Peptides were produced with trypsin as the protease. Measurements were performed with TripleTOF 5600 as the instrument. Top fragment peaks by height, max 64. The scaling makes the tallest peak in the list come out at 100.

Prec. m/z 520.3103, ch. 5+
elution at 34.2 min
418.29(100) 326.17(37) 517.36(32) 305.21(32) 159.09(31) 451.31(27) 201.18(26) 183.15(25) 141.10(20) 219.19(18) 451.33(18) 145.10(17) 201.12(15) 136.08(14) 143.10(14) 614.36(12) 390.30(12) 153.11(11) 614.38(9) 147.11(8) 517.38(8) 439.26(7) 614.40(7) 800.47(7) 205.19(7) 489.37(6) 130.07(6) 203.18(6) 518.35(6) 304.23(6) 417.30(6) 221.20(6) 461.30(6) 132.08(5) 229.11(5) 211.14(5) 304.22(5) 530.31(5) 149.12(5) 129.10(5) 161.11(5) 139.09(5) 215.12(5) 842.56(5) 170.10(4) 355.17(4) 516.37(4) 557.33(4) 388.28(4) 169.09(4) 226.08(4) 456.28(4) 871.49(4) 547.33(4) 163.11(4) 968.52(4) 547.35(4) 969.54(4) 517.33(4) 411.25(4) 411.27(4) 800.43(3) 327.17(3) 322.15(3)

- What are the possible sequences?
  (itraq8)-LVPIDLQNK(itraq8)PAWYK(itraq8)
Assignment confidence: 0.99

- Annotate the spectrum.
  136.08: imm. Y
159.09: imm. W
305.21: whole tag
326.17: int. PID
355.17: int. PAW
390.30: a1
418.29: b1
439.26: int. PIDL
451.33: y1
489.37: a2
517.36: b2
614.38: y2
614.40: b3
800.47: y3
842.56: b5
871.49: y4
968.52: y5

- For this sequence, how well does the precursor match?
  The theoretical value, m/z 520.3175, yields a relative error of -13.8 ppm.

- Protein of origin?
  glutathione transferase (Ahy_B06g082149, A0A444YMV2), residues 57 to 70.

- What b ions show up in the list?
  b1, b2, b3 and b5.

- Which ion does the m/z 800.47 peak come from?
  m/z 800.47: y3, the last 3 residues (WYK), charge 1+.